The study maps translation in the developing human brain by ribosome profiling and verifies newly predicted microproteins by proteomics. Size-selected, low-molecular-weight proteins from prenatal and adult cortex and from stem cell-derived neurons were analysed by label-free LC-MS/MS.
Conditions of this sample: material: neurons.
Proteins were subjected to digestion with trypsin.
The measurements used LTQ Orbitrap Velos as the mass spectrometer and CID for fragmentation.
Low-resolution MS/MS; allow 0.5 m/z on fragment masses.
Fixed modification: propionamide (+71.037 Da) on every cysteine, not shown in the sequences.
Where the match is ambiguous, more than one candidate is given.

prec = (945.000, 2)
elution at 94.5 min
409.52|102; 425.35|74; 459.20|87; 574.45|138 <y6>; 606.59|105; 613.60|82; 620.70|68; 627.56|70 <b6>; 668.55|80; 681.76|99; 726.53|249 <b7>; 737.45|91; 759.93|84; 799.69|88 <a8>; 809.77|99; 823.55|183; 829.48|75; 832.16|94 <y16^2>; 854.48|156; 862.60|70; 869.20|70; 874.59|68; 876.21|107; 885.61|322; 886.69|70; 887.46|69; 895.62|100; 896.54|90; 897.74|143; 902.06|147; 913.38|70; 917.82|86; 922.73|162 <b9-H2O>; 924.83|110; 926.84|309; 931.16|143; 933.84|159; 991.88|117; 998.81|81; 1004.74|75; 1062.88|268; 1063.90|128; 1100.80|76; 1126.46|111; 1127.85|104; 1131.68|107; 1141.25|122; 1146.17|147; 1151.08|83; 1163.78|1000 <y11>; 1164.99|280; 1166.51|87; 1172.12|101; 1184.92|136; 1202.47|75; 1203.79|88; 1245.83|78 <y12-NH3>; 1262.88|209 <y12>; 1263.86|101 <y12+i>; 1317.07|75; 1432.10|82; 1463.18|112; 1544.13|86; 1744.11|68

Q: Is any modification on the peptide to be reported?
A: Yes, specifically oxidation on M11.

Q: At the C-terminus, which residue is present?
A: K, that is, lysine.

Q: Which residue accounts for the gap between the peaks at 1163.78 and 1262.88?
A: They sit 99.10 apart, and that matches valine (V) (residue mass 99.07).

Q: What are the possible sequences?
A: LLAEEAVTLDM[+15.9949]LDLGAAK - 99%

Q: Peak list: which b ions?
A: b6 and b7.

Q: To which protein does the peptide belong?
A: ATP synthase F(1) complex subunit delta, mitochondrial (ATP5F1D, P30049), residues 114 to 131.

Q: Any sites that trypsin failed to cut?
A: It has none.